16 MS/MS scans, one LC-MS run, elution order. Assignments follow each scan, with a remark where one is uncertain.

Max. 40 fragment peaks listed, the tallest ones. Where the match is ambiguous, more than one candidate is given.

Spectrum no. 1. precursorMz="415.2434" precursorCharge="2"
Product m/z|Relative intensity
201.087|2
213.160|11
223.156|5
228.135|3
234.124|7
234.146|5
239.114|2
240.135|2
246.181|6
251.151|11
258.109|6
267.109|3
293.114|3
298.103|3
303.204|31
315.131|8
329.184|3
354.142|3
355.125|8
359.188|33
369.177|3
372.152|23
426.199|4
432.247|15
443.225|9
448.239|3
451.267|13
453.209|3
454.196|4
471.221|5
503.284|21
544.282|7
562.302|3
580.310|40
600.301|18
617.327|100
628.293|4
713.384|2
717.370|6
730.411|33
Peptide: VINAEGVK [confident]
Chemical formula: C36H64N10O12
Bonds covered: 6 of 7
Peptide ends: one end was not made by the enzyme
What each peak is: 617.327 (y6), 730.411 (y7), 303.204 (y3), 372.152 (int. NAEG), 503.284 (y5), 600.301 (y6-NH3), 432.247 (y4), 213.160 (b2), 315.131 (int. NAE), 246.181 (y2), 258.109 (int. AEG), 228.135 (int. IN), 201.087 (int. AE), 713.384 (y7-NH3)

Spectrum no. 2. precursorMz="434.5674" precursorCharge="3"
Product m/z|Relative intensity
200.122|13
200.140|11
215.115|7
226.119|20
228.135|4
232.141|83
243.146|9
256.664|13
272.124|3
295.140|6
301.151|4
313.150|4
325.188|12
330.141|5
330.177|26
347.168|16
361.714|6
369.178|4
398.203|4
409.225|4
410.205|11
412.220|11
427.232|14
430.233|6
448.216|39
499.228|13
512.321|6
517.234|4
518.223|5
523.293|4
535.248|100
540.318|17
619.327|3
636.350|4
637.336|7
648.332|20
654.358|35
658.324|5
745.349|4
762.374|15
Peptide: (cam)-GKSPINISTDGR [likely]; alternatively GK(cam)SPINISTDGR [unlikely]
What each peak is (best match): 535.248 (y5), 232.141 (y2), 448.216 (y4), 654.358 (b6), 330.177 (b3), 226.119 (b2-NH3), 648.332 (y6), 540.318 (b5), 347.168 (y3), 762.374 (y7), 427.232 (b4), 325.188 (int. PIN), 412.220 (int. SPIN), 410.205 (b4-NH3), 200.140 (int. IN-CO), 243.146 (b2), 215.115 (y2-NH3), 637.336 (b6-NH3), 512.321 (a5), 330.141 (y3-NH3), 518.223 (y5-NH3), 409.225 (b4-H2O), 517.234 (y5-H2O), 745.349 (y7-NH3), 636.350 (b6-H2O), 313.150 (b3-NH3), 228.135 (int. IN), 523.293 (b5-NH3)

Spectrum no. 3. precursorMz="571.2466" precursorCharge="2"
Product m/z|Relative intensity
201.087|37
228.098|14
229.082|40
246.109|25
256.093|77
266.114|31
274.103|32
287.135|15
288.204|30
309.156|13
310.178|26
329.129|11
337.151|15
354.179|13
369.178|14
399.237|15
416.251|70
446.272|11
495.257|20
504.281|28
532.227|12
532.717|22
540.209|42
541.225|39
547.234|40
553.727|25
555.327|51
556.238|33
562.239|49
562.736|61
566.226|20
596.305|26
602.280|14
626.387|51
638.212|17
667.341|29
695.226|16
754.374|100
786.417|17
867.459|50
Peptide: no confident match

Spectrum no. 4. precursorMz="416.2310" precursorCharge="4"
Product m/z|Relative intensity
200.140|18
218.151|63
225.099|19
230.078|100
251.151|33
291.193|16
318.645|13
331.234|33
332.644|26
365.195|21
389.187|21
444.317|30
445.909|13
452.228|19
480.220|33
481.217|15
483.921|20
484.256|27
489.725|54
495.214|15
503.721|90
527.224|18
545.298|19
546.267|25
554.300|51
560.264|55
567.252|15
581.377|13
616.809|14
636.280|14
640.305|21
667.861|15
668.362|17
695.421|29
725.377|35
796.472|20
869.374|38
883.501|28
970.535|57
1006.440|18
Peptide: VIN(deam)NLHSSTGGHLIAK [likely]; alternatively VINN(deam)LHSSTGGHLIAK [unlikely]
What each peak is (best match): 218.151 (y2), 970.535 (y10), 554.300 (y11^2+), 725.377 (y14^2+), 331.234 (y3), 480.220 (int. N(deam)NLH), 444.317 (y4), 695.421 (y7), 883.501 (y9), 484.256 (y14^3+ iso1), 365.195 (int. NLH), 796.472 (y8), 483.921 (y14^3+), 452.228 (int. NLHS), 545.298 (y11-H2O^2+), 200.140 (y2-H2O), 668.362 (y13^2+ iso1), 291.193 (y5^2+), 667.861 (y13^2+), 581.377 (y5)

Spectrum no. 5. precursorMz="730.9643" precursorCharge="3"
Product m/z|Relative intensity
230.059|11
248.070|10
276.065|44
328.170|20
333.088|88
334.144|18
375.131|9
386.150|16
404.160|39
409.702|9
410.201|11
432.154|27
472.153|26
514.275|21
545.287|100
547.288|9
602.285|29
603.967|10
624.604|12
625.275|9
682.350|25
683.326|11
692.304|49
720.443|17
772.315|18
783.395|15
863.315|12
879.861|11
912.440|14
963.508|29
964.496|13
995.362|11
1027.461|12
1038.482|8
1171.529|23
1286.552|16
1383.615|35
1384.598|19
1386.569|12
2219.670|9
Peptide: C(cam)DGVVDC(cam)PDGSDETHPLC(cam)R as its M+2 isotope [confident]
Chemical formula: C85H133N27O35S3
Bonds covered: 12 of 18
What each peak is: 545.287 (y4), 333.088 (b3), 692.304 (y12^2+), 276.065 (b2), 404.160 (a4), 1383.615 (y12), 432.154 (b4), 682.350 (y5), 1171.529 (y10), 772.315 (y13^2+), 1286.552 (y11), 783.395 (y6), 912.440 (y7), 1027.461 (y8), 248.070 (a2)

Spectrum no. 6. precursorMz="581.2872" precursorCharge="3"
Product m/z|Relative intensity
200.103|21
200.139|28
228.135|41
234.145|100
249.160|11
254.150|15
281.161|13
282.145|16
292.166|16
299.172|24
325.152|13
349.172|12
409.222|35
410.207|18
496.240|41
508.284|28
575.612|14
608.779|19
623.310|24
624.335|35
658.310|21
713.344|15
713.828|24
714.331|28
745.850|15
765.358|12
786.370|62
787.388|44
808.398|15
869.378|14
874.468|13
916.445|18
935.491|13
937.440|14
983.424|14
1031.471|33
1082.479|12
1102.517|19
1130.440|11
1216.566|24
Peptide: QAVQVNAN(deam)EYKFDSK [confident]
Chemical formula: C76H116N20O27
Bonds covered: 11 of 14
What each peak is: 234.145 (y2), 228.135 (int. VQ), 496.240 (y4), 624.335 (y5), 409.222 (b4-H2O), 1031.471 (y8), 714.331 (y12-NH3^2+ iso1), 508.284 (b5-H2O), 200.139 (int. VQ-CO), 299.172 (b3), 713.828 (y12-NH3^2+), 623.310 (b6-NH3), 200.103 (b2), 658.310 (y11^2+), 608.779 (y10^2+), 1102.517 (y9), 410.207 (b4-NH3), 916.445 (y7), 282.145 (b3-NH3), 292.166 (int. YK), 713.344 (y12-H2O^2+), 745.850 (b13-H2O^2+), 808.398 (b8-H2O), 937.440 (b9-H2O), 575.612 (precursor-NH3^3+), 281.161 (b3-H2O), 349.172 (y3)

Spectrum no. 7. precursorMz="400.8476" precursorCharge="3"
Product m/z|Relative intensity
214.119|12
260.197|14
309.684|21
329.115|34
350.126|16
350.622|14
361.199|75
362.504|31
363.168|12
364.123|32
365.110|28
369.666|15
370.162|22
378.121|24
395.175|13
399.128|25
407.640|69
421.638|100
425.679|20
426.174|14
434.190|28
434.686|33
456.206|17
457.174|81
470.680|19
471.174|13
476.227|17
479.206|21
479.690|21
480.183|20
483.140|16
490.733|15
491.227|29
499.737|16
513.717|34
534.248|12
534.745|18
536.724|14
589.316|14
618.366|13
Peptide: DSLEMNNVIK with a calcium ion in place of two protons (+37.947 Da); the site is not settled [unlikely]
What each peak is: 434.686 (y7-NH3^2+), 362.504 (y9^3+), 491.227 (y8-NH3^2+), 434.190 (y7-H2O^2+), 534.745 (y9-NH3^2+), 499.737 (y8^2+), 483.140 (b4), 490.733 (y8-H2O^2+), 260.197 (y2), 395.175 (precursor-NH3^3+), 534.248 (y9-H2O^2+)

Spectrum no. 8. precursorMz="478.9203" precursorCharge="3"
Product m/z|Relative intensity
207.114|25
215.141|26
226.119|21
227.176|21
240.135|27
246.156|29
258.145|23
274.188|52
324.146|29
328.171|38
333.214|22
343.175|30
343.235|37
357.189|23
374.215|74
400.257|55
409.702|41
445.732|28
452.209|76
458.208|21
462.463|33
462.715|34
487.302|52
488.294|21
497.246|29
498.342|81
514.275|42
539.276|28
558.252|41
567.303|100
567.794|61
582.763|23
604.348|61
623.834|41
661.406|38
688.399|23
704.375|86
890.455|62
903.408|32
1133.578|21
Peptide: STLGSVWHSFK(cm)K [likely]; alternatively STLGSVWHSFKK(cm) [unlikely]
What each peak is (best match): 704.375 (y5), 890.455 (y6), 558.252 (int. WHSF), 623.834 (y10^2+), 445.732 (y6^2+), 240.135 (int. LGS-H2O), 258.145 (int. LGS), 333.214 (y2), 1133.578 (y9)

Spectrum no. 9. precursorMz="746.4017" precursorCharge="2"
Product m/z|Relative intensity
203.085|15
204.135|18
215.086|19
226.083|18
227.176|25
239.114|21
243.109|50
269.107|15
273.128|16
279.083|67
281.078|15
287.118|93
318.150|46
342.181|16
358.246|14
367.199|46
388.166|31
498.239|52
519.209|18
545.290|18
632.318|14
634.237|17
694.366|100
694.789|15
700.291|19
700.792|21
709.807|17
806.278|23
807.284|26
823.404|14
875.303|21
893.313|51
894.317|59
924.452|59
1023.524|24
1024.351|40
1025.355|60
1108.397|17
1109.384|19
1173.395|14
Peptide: unassigned

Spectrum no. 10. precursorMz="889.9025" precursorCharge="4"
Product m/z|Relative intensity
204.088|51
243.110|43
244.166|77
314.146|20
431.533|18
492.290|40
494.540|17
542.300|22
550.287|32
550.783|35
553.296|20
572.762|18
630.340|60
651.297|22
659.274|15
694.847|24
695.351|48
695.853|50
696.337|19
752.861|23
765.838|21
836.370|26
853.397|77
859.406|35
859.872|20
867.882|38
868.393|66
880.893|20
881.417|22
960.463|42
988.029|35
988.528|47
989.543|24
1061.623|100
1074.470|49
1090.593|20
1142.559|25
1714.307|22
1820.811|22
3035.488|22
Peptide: NQANRPGDPGSATAAEFDFC(cam)GC(cam)GWPHHM(ox)LIPK as its M+2 isotope [possible]
What each peak is: 244.166 (y2), 853.397 (b8), 988.528 (y8), 243.110 (b2), 836.370 (b8-NH3), 314.146 (b3), 696.337 (y11^2+)

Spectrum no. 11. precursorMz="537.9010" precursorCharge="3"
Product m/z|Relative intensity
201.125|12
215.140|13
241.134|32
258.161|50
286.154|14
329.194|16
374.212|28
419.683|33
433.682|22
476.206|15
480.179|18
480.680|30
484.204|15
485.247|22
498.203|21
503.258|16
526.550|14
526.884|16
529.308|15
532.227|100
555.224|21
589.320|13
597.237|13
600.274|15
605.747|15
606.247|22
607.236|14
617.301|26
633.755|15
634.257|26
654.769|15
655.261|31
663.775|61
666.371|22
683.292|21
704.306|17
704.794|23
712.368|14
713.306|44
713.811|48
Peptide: WVLWNEENEAQR plus a calcium ion in place of two protons (+37.947 Da), site not determined [probable]
What each peak is: 532.227 (precursor-NH3^3+), 663.775 (y10^2+), 258.161 (a2), 713.811 (y11^2+ iso1), 713.306 (y11^2+), 655.261 (y10-NH3^2+), 374.212 (y3), 617.301 (y5), 704.794 (y11-NH3^2+), 485.247 (y4-H2O), 704.306 (y11-H2O^2+), 503.258 (y4), 654.769 (y10-H2O^2+), 600.274 (y5-NH3), 286.154 (b2), 607.236 (y9^2+)

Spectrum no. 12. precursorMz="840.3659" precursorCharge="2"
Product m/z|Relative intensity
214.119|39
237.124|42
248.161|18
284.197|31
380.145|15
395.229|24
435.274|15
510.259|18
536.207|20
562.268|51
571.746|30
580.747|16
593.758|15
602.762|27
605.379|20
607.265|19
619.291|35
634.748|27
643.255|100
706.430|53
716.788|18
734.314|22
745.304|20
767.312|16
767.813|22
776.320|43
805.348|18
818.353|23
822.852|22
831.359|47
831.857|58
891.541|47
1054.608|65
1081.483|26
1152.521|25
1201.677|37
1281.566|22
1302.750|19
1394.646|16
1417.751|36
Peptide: NVFDSEVQNVDFTK and a calcium ion in place of two protons (+37.947 Da), position not fixed by the fragments [possible]
What each peak is: 831.857 (precursor-NH3^2+), 831.359 (precursor-H2O^2+), 214.119 (b2), 602.762 (y10^2+), 395.229 (y3), 510.259 (y4), 248.161 (y2), 593.758 (y10-H2O^2+)

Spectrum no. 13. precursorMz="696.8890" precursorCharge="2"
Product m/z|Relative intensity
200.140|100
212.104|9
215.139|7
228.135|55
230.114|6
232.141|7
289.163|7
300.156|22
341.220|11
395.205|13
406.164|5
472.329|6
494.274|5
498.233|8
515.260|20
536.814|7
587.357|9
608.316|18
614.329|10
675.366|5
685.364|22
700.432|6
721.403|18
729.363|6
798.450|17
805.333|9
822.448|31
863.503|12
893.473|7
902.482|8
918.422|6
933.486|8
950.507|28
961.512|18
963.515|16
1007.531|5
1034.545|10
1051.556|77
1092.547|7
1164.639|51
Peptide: NIITQTINVYGR as its M+1 isotope [confident]
Chemical formula: C61H102N18O19
Bonds covered: 9 of 11
What each peak is: 200.140 (a2), 1051.556 (y9), 228.135 (b2), 1164.639 (y10), 822.448 (y7), 950.507 (y8), 608.316 (y5), 721.403 (y6), 395.205 (y3), 341.220 (b3), 212.104 (int. TQ-H2O), 933.486 (y8-NH3), 215.139 (int. IT), 232.141 (y2), 230.114 (int. TQ), 494.274 (y4)

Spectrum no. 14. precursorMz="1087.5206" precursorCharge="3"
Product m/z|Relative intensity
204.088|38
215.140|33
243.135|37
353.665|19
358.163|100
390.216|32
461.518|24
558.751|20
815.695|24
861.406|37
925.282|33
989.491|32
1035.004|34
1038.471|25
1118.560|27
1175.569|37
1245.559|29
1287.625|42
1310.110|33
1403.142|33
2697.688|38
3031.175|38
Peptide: IEDVGQQSQNSWDKLEDLGQ(deam)QTQNQWGK [unlikely]; alternatively IEDVGQQSQNSWDKLEDLGQQTQN(deam)QWGK [unlikely]; alternatively IEDVGQQSQNSWDKLEDLGQQTQNQWGK as its M+1 isotope [unlikely]
What each peak is (best match): 358.163 (b3), 243.135 (b2), 1310.110 (y22^2+), 215.140 (a2), 989.491 (y8), 390.216 (y3)

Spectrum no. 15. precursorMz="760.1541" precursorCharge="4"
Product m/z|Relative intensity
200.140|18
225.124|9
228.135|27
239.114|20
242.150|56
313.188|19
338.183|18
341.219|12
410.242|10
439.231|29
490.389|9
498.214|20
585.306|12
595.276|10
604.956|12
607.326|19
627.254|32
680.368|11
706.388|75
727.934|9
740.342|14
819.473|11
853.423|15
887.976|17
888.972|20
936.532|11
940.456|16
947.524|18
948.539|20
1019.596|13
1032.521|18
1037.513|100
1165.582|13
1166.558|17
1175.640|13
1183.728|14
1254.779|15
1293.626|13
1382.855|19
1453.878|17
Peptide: THVTPAVLQVEIN(deam)LNLQQPSLLEYC(cam)R as its M+1 isotope [possible]; alternatively THVTPAVLQVEINLN(deam)LQQPSLLEYC(cam)R as its M+1 isotope [unlikely]
What each peak is (best match): 1037.513 (y8), 706.388 (b7), 242.150 (int. LQ), 627.254 (y4), 439.231 (b4), 228.135 (int. QV), 239.114 (b2), 498.214 (y3), 607.326 (b6), 200.140 (int. QV-CO), 947.524 (b9), 338.183 (b3), 940.456 (y7), 853.423 (y6), 740.342 (y5), 1175.640 (b11), 1293.626 (y10), 1165.582 (y9), 341.219 (int. VLQ), 819.473 (b8), 410.242 (b8^2+)

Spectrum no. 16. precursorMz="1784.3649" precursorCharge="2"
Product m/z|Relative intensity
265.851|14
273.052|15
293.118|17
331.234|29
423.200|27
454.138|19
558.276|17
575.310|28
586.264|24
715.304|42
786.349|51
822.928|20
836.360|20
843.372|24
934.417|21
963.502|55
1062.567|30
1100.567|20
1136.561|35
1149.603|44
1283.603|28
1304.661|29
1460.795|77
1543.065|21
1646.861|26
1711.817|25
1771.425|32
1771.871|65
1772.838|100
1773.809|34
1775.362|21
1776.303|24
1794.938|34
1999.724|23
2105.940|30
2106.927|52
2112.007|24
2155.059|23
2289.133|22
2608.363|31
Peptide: GVEHYEAGPETISC(cam)EIFGEPTLSVSSTLEDALK as its M+2 isotope [probable]
Chemical formula: C155H241N37O57S
Bonds covered: 13 of 32
What each peak is: 1460.795 (y14), 963.502 (y9), 2106.927 (b19 iso1), 786.349 (b7), 1149.603 (y11), 715.304 (b6), 1062.567 (y10), 2105.940 (b19), 1304.661 (y24-H2O^2+), 331.234 (y3), 575.310 (y5), 1283.603 (b12), 423.200 (b4), 1646.861 (y16), 843.372 (b8), 586.264 (b5), 558.276 (y5-NH3), 293.118 (int. YE)

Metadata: The analysed material came from Galleria mellonella. Conditions of this sample: material: saliva; time: larva; medium: beeswax. Enzyme used for proteolysis: trypsin. Source instrument: Q Exactive HF.